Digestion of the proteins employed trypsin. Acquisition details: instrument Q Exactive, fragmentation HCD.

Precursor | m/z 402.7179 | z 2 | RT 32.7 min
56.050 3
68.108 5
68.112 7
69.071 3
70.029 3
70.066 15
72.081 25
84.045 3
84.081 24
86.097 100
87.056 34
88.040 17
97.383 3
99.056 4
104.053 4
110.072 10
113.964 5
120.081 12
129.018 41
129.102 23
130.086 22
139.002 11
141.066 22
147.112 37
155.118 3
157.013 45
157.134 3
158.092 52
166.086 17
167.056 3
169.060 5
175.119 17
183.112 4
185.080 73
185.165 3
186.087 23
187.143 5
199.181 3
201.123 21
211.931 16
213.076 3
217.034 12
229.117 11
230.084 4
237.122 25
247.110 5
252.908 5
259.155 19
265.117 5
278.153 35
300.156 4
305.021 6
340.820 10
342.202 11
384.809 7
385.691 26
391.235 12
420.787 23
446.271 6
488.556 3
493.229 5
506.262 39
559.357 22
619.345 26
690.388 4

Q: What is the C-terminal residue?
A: Lysine, K.

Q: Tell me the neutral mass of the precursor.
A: 803.421 Da, i.e. (m/z − 1.00728) × 2.

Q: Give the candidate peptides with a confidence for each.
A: NAIDIMK
Match confidence: 99%
Competing matches: none

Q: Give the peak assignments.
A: 84.081 imm. K-NH3; 86.097 imm. L/I; 87.056 a1; 88.040 imm. D; 104.053 imm. M; 129.102 y1-H2O; 130.086 y1-NH3; 147.112 y1; 158.092 a2; 169.060 b2-NH3; 186.087 b2; 278.153 y2; 300.156 internal AID; 342.202 internal IDI; 391.235 y3; 506.262 y4; 619.345 y5; 690.388 y6

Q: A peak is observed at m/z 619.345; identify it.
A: The peak at m/z 619.345 is assigned to y5, which represents the last 5 residues (IDIMK), charge 1+.

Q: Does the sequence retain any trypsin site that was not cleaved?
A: Missed cleavages: none.

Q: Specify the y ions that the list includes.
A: y1, y2, y3, y4, y5 and y6.

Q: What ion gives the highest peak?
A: You are looking at imm. L/I at m/z 86.097, which corresponds to the immonium ion of leucine or isoleucine.